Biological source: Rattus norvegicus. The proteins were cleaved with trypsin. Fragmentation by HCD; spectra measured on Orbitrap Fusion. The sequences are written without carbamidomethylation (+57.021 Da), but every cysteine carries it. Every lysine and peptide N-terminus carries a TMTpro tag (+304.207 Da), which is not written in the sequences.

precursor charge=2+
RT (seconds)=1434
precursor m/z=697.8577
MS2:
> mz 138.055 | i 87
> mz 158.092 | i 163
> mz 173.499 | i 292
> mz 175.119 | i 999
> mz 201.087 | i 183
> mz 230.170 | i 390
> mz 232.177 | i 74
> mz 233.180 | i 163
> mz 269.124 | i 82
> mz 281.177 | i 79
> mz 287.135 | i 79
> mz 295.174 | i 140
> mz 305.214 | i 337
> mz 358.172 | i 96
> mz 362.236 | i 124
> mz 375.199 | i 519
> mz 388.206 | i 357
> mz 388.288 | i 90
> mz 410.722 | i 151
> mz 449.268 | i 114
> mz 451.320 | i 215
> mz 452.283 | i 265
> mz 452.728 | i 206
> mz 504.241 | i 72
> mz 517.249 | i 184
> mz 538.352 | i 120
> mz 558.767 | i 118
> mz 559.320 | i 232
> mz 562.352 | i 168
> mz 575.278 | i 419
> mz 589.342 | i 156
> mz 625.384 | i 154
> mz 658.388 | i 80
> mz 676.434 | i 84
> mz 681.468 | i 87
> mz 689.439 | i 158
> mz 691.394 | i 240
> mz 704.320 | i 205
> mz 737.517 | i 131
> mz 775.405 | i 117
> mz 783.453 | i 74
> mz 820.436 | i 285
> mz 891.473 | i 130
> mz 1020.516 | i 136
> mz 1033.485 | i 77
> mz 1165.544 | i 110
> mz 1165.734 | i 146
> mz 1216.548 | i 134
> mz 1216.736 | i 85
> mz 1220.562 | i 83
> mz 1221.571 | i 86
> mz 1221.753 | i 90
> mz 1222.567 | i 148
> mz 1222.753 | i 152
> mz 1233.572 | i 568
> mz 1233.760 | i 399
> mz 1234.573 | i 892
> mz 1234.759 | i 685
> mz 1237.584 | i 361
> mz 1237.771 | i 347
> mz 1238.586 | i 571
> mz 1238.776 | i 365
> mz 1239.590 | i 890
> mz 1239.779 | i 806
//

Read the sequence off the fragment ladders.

Precursor: m/z 697.8577; charge: 2+; neutral mass: 1393.701 Da.

Stepping through the y ions from the C-terminus, beginning from water plus a proton (19.018):
y1 175.119: +156.101 = R
y3 375.199: +200.080 = perhaps A + E (order unknown)
y4 504.241: +129.042 = E
y5 575.278: +71.037 = A
y6 704.320: +129.042 = E
y ion 1033.485: +329.165 = an unread stretch
Last y ion to whole peptide (MH+): 361.22 = G with the terminal +304.21

b ladder (N-terminus first), start = proton (1.007):
b1 362.236: +361.229 = G with the terminal +304.21
b2 449.268: +87.032 = S
b3 562.352: +113.084 = L/I
b4 691.394: +129.042 = E
b5 820.436: +129.042 = E
b6 891.473: +71.037 = A
b7 1020.516: +129.043 = E
From: last b ion; to: whole peptide (MH+ - H2O); difference: 356.18 = an unread stretch

Partial sequence: GSLEEAE{200.080}R. Read L as L or I.

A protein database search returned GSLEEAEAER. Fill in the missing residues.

200.080: AE, 200.080 by calculation
The whole peptide comes to 1393.701 Da, against 1393.701 measured.

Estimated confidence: 99%
Fragment annotation: 158.092 -> y(1)-17; 175.119 -> y(1); 287.135 -> y(2)-17; 305.214 -> tag ion; 358.172 -> y(3)-17; 362.236 -> b(1); 375.199 -> y(3); 449.268 -> b(2); 504.241 -> y(4); 562.352 -> b(3); 575.278 -> y(5); 691.394 -> b(4); 704.320 -> y(6); 820.436 -> b(5); 891.473 -> b(6); 1020.516 -> b(7); 1033.485 -> y(9)